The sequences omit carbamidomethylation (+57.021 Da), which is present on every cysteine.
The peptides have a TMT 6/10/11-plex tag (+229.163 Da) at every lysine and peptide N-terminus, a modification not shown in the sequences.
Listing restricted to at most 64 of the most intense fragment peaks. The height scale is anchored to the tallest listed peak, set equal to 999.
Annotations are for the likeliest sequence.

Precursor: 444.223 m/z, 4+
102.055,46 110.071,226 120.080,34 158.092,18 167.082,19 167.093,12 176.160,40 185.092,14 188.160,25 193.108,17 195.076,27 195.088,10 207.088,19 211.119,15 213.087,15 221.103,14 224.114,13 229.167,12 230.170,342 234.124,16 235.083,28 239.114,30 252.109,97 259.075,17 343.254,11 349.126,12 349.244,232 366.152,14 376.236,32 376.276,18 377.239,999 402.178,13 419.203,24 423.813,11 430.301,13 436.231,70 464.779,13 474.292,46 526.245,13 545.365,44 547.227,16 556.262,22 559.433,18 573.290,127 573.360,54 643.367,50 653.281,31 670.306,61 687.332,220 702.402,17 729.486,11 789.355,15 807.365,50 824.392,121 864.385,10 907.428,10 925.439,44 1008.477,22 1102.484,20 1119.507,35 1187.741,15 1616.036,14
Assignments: 102.06 is E immonium; 110.07 is H immonium; 120.08 is F immonium; 158.09 is y1-NH3; 211.12 is int. TH-CO; 221.10 is int. TH-H2O; 224.11 is int. HN-CO; 230.17 is tag ion; 239.11 is int. TH; 252.11 is int. HN; 349.24 is a1; 366.15 is int. NHN; 377.24 is b1; 419.20 is y3-NH3; 436.23 is y3; 474.29 is b2; 545.37 is a3; 556.26 is y4-NH3; 573.29 is y4; 573.36 is b3; 670.31 is y5-NH3; 687.33 is y5; 702.40 is b4; 807.37 is y6-NH3; 824.39 is y6; 907.43 is y7-H2O; 925.44 is y7; 1008.48 is y8-CH4SO
Sequences that fit:
- FPVEM[+15.9949]THNHNFR (very high)
Modified residues: oxidation on M5
Formula: C76[13C]4H117N22[15N]O21S
Share of listed intensity explained: 82%
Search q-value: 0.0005
Protein match: Heparin cofactor 2 (SERPIND1, P05546)
Species: Homo sapiens
Precursor neutral mass: 1772.863 Da
Residues the ladder does not order: N10-R12

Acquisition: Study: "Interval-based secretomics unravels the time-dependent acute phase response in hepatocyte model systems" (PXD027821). This sample is of Homo sapiens origin. The study measures time-resolved protein secretion of the hepatocyte cell lines HepG2 and HepaRG after acute-phase stimulation with IL1b or IL6, using short serum-free collection windows over several days. It also tests ADAM and matrix metalloprotease inhibitors, such as TAPI-0, for their effect on cell surface shedding. Samples were multiplexed with TMT labels. Sample conditions: material: secretome (cell culture supernatant). The protease here was trypsin. Spectra were acquired on Q Exactive.